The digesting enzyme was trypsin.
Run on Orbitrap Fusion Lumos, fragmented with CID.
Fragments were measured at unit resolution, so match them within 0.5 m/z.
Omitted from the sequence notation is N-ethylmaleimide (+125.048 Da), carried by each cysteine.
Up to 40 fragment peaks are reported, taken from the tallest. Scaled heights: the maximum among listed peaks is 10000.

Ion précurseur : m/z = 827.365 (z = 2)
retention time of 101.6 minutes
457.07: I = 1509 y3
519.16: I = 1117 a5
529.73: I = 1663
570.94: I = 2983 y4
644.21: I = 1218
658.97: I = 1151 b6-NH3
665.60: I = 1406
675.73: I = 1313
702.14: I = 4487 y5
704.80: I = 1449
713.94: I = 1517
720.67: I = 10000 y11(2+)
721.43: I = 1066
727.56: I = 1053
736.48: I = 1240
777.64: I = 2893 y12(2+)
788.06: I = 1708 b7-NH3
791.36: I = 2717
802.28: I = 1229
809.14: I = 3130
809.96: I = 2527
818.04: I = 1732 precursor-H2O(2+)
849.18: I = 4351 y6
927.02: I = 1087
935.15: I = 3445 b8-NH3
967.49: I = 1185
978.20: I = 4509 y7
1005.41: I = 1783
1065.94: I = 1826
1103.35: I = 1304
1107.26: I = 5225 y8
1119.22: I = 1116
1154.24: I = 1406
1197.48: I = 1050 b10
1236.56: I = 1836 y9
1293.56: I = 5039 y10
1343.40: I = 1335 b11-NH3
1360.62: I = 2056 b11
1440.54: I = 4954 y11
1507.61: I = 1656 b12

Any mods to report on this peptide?
No, nothing to report.

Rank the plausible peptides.
VNFGEEEFMNYFK
Posterior probability: 99%
Alternatives: none

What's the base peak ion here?
mz=720.67; ion=y11(2+); description=the last 11 residues (FGEEEFMNYFK), charge 2+

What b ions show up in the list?
b10, b11 and b12.

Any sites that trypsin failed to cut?
Count: 0.

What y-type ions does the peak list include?
y3, y4, y5, y6, y7, y8, y9, y10, y11 and y12.